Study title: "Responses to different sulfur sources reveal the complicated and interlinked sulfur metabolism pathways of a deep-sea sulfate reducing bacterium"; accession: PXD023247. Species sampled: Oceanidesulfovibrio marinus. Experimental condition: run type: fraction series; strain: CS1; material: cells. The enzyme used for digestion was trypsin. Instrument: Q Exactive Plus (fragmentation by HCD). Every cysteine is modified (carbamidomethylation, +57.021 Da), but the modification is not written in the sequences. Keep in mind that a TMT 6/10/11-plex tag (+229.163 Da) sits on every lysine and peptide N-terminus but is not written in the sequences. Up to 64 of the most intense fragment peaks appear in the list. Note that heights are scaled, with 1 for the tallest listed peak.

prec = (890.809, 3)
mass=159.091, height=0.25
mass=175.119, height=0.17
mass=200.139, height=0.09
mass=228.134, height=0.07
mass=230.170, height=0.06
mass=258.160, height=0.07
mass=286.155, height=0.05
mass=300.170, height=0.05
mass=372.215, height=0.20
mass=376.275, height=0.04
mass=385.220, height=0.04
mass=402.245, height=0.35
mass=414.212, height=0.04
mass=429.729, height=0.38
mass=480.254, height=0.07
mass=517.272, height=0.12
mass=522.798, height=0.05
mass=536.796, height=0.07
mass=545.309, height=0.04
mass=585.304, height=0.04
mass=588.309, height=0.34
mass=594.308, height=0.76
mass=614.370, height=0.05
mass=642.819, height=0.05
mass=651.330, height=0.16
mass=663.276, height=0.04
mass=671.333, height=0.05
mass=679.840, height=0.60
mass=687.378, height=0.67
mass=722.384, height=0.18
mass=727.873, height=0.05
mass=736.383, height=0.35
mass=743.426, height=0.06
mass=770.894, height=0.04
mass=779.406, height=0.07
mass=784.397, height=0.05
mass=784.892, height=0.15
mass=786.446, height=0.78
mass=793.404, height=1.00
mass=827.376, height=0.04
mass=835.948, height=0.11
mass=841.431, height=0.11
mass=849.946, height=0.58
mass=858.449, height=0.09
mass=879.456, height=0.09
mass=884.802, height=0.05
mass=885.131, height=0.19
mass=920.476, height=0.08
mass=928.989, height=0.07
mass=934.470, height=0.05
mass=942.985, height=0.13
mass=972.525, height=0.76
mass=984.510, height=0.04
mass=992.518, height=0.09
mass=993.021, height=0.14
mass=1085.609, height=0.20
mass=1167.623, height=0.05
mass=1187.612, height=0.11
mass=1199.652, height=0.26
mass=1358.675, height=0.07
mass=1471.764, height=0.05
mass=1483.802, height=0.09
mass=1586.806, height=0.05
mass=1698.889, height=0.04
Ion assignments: {"175.119": "y(1)", "402.245": "y(3)", "517.272": "y(4)", "588.309": "y(5)", "687.378": "y(6)", "786.446": "y(7)", "972.525": "y(8)", "1085.609": "y(9)", "1199.652": "y(10)", "1483.802": "y(13)", "743.426": "b(4)", "372.215": "b(4)²⁺", "858.449": "b(5)", "429.729": "b(5)²⁺", "480.254": "b(6)²⁺", "536.796": "b(7)²⁺", "1187.612": "b(8)", "594.308": "b(8)²⁺", "651.330": "b(9)²⁺", "1358.675": "b(10)", "679.840": "b(10)²⁺", "1471.764": "b(11)", "736.383": "b(11)²⁺", "793.404": "b(12)²⁺", "1698.889": "b(13)", "849.946": "b(13)²⁺", "942.985": "b(14)²⁺", "992.518": "b(15)²⁺", "385.220": "y(3)-NH3", "841.431": "b(5)-NH3", "585.304": "b(8)-H2O²⁺", "642.819": "b(9)-NH3²⁺", "671.333": "b(10)-NH3²⁺", "727.873": "b(11)-NH3²⁺", "784.397": "b(12)-H2O²⁺", "784.892": "b(12)-NH3²⁺", "934.470": "b(14)-NH3²⁺", "884.802": "prec-H2O³⁺", "885.131": "prec-NH3³⁺", "200.139": "int. LN-CO", "228.134": "int. LN", "258.160": "int. WV-CO", "286.155": "int. WV", "300.170": "int. LW", "414.212": "int. NLW", "159.091": "Imm-W", "230.170": "intact tag", "993.021": "b(15)²⁺ 13C"}
Putative IDs:
1. IREDDTIDNGLNLWVVADNLR | confident, 99%
Formula: C113[13C]4H189N32[15N]O38; Explained intensity: 91%; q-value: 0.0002; Protein: Aspartate-semialdehyde dehydrogenase (asd, A0A6P1ZPW2); Residues: 299-319; Taxon: Oceanidesulfovibrio marinus; Residues whose order the peaks leave open: I1-D4, N19-L20